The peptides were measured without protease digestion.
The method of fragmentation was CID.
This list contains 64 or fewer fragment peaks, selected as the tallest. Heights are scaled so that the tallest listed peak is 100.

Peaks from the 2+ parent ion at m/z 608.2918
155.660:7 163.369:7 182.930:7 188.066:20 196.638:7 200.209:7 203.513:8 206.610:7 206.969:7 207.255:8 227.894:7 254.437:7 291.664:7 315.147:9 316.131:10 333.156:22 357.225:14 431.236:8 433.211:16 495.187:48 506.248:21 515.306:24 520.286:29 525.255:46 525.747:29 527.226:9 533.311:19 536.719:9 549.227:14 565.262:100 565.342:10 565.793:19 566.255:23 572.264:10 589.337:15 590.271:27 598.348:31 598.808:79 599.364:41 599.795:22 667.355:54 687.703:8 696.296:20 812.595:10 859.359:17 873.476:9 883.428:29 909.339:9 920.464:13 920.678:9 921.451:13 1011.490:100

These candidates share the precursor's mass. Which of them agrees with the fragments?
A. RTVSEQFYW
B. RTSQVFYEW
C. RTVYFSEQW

Answer: C, RTVYFSEQW.

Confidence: 99%
Fragment ions: y2-H2O = 315.15, y2-NH3 = 316.13, y2 = 333.16, b3 = 357.23, b7-H2O^2+ = 433.21, b8^2+ = 506.25, b4 = 520.29, y4 = 549.23, b5 = 667.36, y5 = 696.30, y6 = 859.36, b7 = 883.43, b8 = 1011.49